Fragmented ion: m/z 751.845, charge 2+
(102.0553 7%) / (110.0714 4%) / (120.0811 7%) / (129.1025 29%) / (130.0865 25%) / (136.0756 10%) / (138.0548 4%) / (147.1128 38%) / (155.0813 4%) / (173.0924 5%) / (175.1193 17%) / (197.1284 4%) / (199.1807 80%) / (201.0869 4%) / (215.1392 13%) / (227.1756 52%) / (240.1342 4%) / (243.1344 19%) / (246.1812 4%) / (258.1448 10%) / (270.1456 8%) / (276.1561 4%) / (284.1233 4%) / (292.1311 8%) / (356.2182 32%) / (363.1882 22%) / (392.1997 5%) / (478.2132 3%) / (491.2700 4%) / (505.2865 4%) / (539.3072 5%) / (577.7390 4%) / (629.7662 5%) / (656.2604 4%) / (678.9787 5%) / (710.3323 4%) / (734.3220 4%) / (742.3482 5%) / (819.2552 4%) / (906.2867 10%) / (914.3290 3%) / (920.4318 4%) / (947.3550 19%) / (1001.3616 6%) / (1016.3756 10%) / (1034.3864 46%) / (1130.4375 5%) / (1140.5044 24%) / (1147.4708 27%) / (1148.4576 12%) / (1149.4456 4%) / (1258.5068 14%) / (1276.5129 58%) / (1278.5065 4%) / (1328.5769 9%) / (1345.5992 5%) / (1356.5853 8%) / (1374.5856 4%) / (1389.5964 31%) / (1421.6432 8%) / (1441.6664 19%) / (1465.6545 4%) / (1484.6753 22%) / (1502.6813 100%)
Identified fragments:
147.1128,y(1) +K
276.1561,y(2) +E
363.1882,y(3) +S
478.2132,y(4) +D
947.3550,y(9)
1034.3864,y(10) +S
1147.4708,y(11) +L
1276.5129,y(12) +E
1389.5964,y(13) +L
227.1756,b(2) +IL
356.2182,b(3) +E
1140.5044,b(11)
1356.5853,b(13) +SE
129.1025,y(1)-H2O
130.0865,y(1)-NH3
258.1448,y(2)-H2O
1016.3756,y(10)-H2O
1130.4375,y(11)-NH3
1258.5068,y(12)-H2O
199.1807,a(2)
1328.5769,a(13)
1502.6813,p
215.1392,internal LE-CO
243.1344,internal LE
102.0553,immonium E
Best match: ILELSGSSSEDSEK with a sodium ion in place of a proton (+21.982 Da); the site is not settled, high
Protein match: DNA-dependent protein kinase catalytic subunit (PRKDC, P78527); Protein positions: 3359-3372; Taxon: Homo sapiens

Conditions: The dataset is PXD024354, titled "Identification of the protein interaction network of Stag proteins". Taxonomy: Homo sapiens. Conditions of this sample: strain: HCT116 RAD21-mAID-mClover OsTIR1; material: chromatin-bound protein immunoprecipitate. The digesting enzyme was trypsin. The mass spectrometer used for acquisition was Q Exactive. These are deconvoluted peaks, so an ion of higher charge, the precursor included, can appear at its 1+ m/z.